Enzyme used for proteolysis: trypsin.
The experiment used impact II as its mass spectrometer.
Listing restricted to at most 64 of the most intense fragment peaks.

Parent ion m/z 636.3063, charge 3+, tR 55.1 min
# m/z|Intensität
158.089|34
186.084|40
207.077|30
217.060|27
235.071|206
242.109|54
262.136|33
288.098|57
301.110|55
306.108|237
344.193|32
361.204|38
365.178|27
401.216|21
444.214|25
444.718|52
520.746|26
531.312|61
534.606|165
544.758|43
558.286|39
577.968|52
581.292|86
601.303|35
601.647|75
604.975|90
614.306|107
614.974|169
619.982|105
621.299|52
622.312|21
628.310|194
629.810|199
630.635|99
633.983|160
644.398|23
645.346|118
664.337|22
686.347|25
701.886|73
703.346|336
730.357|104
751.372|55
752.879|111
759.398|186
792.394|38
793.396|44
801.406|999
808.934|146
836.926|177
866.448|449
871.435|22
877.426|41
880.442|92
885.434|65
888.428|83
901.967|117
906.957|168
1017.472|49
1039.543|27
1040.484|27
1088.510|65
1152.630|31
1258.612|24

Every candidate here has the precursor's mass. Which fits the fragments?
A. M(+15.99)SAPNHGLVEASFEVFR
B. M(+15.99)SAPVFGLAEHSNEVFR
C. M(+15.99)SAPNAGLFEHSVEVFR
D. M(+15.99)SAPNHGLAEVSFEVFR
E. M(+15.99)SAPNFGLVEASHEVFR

Which one? B, M(+15.99)SAPVFGLAEHSNEVFR. Matched b and y ions by option: 6 for A, 17 for B, 6 for C, 6 for D and 6 for E.

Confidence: near certain
Peaks accounted for: 207.077 [a2+], 235.071 [b2+], 288.098 [b3-H2O+], 306.108 [b3+], 401.216 [int. PVFG], 444.718 [y7++], 534.606 [y14+++], 544.758 [y9++], 558.286 [y15+++], 601.303 [y10++], 614.974 [parent-CH4SO+++], 621.299 [y11-NH3++], 629.810 [y11++], 630.635 [parent-NH3+++], 664.337 [y5+], 703.346 [y12++], 751.372 [y6+], 752.879 [y13++], 792.394 [y14-H2O++], 801.406 [y14++], 836.926 [y15++], 871.435 [y16-H2O++], 880.442 [y16++], 888.428 [y7+], 1017.472 [y8+], 1088.510 [y9+], 1258.612 [y11+]